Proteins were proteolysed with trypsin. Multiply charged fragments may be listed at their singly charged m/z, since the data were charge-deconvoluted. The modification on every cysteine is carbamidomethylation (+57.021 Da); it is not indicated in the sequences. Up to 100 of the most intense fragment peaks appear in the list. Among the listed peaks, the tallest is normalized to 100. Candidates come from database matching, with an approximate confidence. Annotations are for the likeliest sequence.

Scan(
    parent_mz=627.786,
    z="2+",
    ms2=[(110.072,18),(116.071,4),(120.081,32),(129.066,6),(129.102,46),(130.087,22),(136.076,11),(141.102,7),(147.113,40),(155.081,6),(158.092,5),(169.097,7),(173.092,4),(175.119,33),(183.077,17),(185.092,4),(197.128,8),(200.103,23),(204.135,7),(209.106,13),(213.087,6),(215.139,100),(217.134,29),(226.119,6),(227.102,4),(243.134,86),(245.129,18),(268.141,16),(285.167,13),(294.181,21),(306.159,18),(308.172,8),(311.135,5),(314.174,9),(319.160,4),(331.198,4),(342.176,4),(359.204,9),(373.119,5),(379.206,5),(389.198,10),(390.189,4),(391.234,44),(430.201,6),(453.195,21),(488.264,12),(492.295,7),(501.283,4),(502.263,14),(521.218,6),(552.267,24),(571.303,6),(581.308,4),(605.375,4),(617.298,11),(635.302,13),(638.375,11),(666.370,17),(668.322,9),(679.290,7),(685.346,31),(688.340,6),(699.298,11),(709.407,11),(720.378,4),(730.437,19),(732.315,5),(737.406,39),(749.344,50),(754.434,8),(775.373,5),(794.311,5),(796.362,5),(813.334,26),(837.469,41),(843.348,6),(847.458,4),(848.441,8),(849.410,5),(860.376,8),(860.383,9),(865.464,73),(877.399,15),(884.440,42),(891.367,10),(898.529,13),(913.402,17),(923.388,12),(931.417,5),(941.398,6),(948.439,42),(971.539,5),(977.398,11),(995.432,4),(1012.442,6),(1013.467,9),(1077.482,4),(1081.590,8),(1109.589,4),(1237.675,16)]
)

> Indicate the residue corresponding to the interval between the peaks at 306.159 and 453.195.
That is a gap of 147.036, so it matches methionine (M) with oxidation (residue mass 147.035).

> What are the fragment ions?
175.119 y(1) +R | 306.159 y(2) +M | 453.195 y(3) +M(+15.99) | 552.267 y(4) +V | 699.298 y(5) +M(+15.99) | 813.334 y(6) +N | 941.398 y(7) +Q | 1012.442 y(8) +A | 243.134 b(2) +LE | 314.174 b(3) +A | 158.092 y(1)-NH3 | 389.198 y(3)-CH4SO | 488.264 y(4)-CH4SO | 635.302 y(5)-CH4SO | 749.344 y(6)-CH4SO | 877.399 y(7)-CH4SO | 948.439 y(8)-CH4SO | 1077.482 y(9)-CH4SO | 215.139 a(2)

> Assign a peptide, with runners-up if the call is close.
LEAQNM(+15.99)VM(+15.99)MR
Estimated probability: 90%
Alternative assignments: LEAQNM(+15.99)VMM(+15.99)R (confidence 5%)
The site of the modification is ambiguous.

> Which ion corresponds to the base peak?
The peak at m/z 215.139 is assigned to a(2), which represents the first 2 residues (LE), charge 1+, minus CO.

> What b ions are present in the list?
b2 and b3.

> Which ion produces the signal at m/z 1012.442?
The ion y(8) accounts for m/z 1012.442: the last 8 residues (AQNMVMMR), charge 1+.

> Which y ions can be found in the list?
y1, y2, y3, y4, y5, y6, y7 and y8.